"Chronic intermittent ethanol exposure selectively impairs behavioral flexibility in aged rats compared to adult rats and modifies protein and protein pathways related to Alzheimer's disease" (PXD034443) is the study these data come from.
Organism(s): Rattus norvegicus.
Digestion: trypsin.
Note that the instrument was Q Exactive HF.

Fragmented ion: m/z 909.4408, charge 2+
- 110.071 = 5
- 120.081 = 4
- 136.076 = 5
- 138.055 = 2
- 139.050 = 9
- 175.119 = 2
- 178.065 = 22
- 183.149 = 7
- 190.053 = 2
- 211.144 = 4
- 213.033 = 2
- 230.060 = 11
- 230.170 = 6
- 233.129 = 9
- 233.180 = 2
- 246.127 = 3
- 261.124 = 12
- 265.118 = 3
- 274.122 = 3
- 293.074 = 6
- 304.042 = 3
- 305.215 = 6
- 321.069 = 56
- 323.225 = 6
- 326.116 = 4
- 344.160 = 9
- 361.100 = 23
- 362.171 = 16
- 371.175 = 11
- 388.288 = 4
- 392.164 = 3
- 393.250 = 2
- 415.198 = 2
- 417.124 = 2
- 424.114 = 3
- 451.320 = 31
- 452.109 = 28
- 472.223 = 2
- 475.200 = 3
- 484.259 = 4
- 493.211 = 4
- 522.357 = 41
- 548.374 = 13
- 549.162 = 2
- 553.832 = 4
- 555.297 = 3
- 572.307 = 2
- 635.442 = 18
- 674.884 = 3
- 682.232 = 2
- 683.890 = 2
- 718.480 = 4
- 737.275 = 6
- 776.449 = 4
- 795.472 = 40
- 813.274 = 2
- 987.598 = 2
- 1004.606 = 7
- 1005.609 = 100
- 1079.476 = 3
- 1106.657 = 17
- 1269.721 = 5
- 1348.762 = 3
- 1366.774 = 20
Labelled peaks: 451.320 y1, 522.357 y2, 635.442 y3, 795.472 y4, 1005.609 y6, 1106.657 y7, 553.832 y7++, 1269.721 y8, 1366.774 y9, 683.890 y9++, 321.069 b2, 452.109 b3, 549.162 b4, 813.274 b6, 1348.762 y9-H2O, 674.884 y9-H2O++, 293.074 a2, 424.114 a3, 183.149 PI-CO internal, 211.144 PI internal, 233.129 PY-CO internal, 246.127 IC[Carbamidomethyl]-CO internal, 261.124 PY internal, 265.118 YT internal, 274.122 IC[Carbamidomethyl] internal, 344.160 PYT-H2O internal, 362.171 PYT internal, 371.175 PIC[Carbamidomethyl] internal, 392.164 MPY internal, 472.223 TPIC[Carbamidomethyl] internal, 484.259 PIC[Carbamidomethyl]I internal, 493.211 MPYT internal, 555.297 PIC[Carbamidomethyl]IA internal, 572.307 PYTPI internal, 136.076 imm. Y, 305.215 whole tag
Best match: C[Carbamidomethyl]C[Carbamidomethyl]MPYTPIC[Carbamidomethyl]IAK[TMTpro] [secure, 99%]
Monoisotopic mass: 1816.8669 Da
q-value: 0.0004
Source protein: Xaa-Pro aminopeptidase 1 (Xpnpep1, O54975)
Location: 308-319
Stretches of unproven order: P7-I8